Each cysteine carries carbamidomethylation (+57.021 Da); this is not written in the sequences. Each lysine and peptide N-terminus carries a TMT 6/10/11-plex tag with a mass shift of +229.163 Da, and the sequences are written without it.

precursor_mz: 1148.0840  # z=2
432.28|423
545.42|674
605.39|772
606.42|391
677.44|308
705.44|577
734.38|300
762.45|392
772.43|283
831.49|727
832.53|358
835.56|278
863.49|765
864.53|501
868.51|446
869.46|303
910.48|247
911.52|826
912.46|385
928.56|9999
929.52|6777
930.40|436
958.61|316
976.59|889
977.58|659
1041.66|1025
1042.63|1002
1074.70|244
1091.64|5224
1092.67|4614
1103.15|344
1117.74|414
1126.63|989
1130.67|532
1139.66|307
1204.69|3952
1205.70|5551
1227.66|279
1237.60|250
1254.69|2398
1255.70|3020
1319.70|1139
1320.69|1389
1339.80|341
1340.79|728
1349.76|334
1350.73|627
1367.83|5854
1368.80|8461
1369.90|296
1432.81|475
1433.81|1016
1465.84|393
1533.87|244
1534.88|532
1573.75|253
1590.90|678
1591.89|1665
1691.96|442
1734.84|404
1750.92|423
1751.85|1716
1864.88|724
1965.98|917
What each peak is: y5 (605.39) | y6 +E (734.38) | y7 +P (831.49) | y8 +P (928.56) | y9 +L (1041.66) | y10 +Y (1204.69) | y11 +D (1319.70) | y12 +L (1432.81) | y14 +GT (1590.90) | y15 +C (1750.92) | b2 +TT (432.28) | b3 +L (545.42) | b4 +C (705.44) | b5 +G (762.45) | b6 +T (863.49) | b7 +L (976.59) | b8 +D (1091.64) | b9 +Y (1254.69) | b10 +L (1367.83) | y8-H2O (910.48) | y8-NH3 (911.52) | y14-NH3 (1573.75) | b7-H2O (958.61) | b10-H2O (1349.76) | b10-NH3 (1350.73) | a4 (677.44) | a6 (835.56) | a10 (1339.80) | y5 13C (606.42) | y7 13C (832.53) | b6 13C (864.53) | y8-NH3 13C (912.46) | y8 13C (929.52) | b7 13C (977.58)
Best candidate: TTLCGTLDYLPPEMIEGR (near certain, 99%)
Molecular formula: C97[13C]4H164N23[15N]O32S2
Monoisotopic mass: 2294.1489 Da
Source protein: Aurora kinase A (AURKA, O14965)
Species: Homo sapiens
Residues the ladder does not order: T1-T2, M14-R18

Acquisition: Sampled organism(s): Homo sapiens. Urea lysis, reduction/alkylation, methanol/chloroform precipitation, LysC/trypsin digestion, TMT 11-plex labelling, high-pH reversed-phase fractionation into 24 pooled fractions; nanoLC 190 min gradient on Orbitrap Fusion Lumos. Sample details: run type: fraction series; strain: Jurkat; material: cells; health: T-cell acute lymphoblastic leukemia cell line; time: 4 hours; tmt channels: vehicle (DMSO) x3, ALV1 1 µM, ALV2 1 µM; fraction: 8. Proteolysis: trypsin. The mass spectrometer used was Orbitrap Fusion Lumos, with CID as the fragmentation method. MS2 resolution: low (0.5 m/z tolerance).